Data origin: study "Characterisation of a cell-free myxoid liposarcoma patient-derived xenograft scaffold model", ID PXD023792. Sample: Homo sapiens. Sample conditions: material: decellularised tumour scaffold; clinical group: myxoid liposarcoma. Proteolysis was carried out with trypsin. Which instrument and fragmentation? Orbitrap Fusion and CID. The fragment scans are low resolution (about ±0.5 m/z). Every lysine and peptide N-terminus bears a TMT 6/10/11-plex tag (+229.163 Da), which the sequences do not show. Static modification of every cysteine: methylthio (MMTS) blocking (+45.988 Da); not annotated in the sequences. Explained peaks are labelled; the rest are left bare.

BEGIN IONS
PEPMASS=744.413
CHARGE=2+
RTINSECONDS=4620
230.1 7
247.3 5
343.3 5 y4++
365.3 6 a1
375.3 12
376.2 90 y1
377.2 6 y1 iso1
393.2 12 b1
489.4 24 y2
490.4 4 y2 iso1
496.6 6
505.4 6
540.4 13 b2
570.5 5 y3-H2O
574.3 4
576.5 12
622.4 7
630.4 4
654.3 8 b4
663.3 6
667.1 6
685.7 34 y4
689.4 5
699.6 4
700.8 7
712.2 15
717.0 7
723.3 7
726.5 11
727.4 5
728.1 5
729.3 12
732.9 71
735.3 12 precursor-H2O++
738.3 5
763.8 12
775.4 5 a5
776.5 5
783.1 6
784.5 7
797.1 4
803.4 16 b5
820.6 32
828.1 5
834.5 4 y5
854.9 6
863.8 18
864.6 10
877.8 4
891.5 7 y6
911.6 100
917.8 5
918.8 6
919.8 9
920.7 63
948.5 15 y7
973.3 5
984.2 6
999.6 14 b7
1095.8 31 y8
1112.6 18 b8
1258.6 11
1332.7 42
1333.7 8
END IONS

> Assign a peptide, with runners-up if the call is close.
YFGGCPVIK
Confidence: 0.99
Lower-ranked matches: none